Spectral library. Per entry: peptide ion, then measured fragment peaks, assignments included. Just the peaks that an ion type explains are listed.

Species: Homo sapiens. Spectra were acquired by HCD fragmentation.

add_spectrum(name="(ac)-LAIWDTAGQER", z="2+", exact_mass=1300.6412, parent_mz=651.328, mz=[128.1071, 157.1336, 158.0933, 159.0919, 175.1192, 185.1286, 199.1443, 209.1286, 227.1392, 272.1748, 287.1350, 300.1698, 302.1129, 312.2271, 340.2231, 385.1505, 403.1593, 415.1943, 472.2130, 473.2052, 489.2416, 560.2782, 643.3124, 661.3267, 758.3412, 776.3536, 944.4225, 945.4007, 962.4333, 1057.5084, 1075.5167, 1146.5526], I=[23, 4, 3, 20, 24, 4, 51, 14, 99, 3, 4, 3, 3, 3, 9, 2, 3, 3, 3, 4, 13, 13, 3, 52, 6, 74, 6, 5, 100, 3, 40, 10], assignment=["a1", "internal AI-CO", "y1-NH3", "imm. W", "y1", "internal AI", "a2", "b2-H2O", "b2", "internal IW-CO", "y2-NH3", "internal IW", "internal WD", "a3", "b3", "internal WDT-H2O", "internal WDT", "y3-NH3", "y4-NH3", "y8-NH3²⁺", "y4", "y5", "y6-H2O", "y6", "y7-H2O", "y7", "y8-H2O", "y8-NH3", "y8", "y9-H2O", "y9", "y10"])
How sure: confident, 99%

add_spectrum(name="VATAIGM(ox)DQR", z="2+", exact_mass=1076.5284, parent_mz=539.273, mz=[101.0714, 143.1181, 145.0974, 155.0816, 171.1130, 173.0923, 175.1191, 226.1192, 244.1291, 254.1502, 272.1603, 303.1777, 315.2033, 325.1873, 343.1978, 368.1769, 418.2035, 438.2707, 445.2139, 454.2196, 480.7329, 501.2411, 530.2704, 530.7614, 558.2634, 565.2385, 622.2618, 671.3481, 735.3459, 742.3853, 806.3827, 843.4317, 907.4310, 914.4690, 978.4673], I=[5, 36, 17, 9, 48, 29, 19, 12, 6, 23, 22, 57, 5, 30, 13, 17, 6, 5, 6, 5, 14, 4, 8, 17, 45, 7, 100, 31, 57, 16, 28, 21, 27, 7, 9], assignment=["imm. Q", "a2", "internal AT-CO", "internal AT-H2O", "b2", "internal AT", "y1", "internal ATA-H2O", "internal ATA", "b3-H2O", "b3", "y2", "a4", "b4-H2O", "b4", "y6²⁺", "y3", "b5-H2O", "y8-H2O²⁺", "y8²⁺", "y9-H2O²⁺", "y4-CH4SO", "parent-H2O²⁺", "parent-NH3²⁺", "y5-CH4SO", "y4", "y5", "y6-CH4SO", "y6", "y7-CH4SO", "y7", "y8-CH4SO", "y8", "y9-CH4SO", "y9"])
How sure: confident, 99%

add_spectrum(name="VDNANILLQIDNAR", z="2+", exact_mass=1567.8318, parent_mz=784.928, mz=[101.0717, 158.0925, 175.1196, 186.0882, 187.1087, 200.1402, 215.1038, 228.1357, 230.0781, 300.1315, 301.1159, 329.1457, 360.1998, 400.1837, 413.2181, 415.1603, 475.2263, 497.2007, 514.2274, 588.3109, 610.2852, 627.3109, 716.3707, 776.4171, 829.4543, 942.5400, 1055.6272, 1076.6060, 1169.6699, 1240.6965], I=[9, 10, 19, 15, 12, 8, 15, 8, 8, 9, 9, 32, 20, 13, 8, 10, 18, 15, 15, 25, 14, 17, 50, 7, 67, 100, 26, 9, 31, 7], assignment=["imm. Q", "y1-NH3", "y1", "internal NA", "a2", "internal NI-CO", "b2", "internal NI", "internal DN", "internal NAN", "internal DNA", "b3", "y3", "b4", "internal NANI", "internal DNAN", "y4", "b5-NH3", "b5", "y5", "b6-NH3", "b6", "y6", "parent-NH3²⁺", "y7", "y8", "y9", "b10-H2O", "y10", "y11"])
How sure: confident, 99%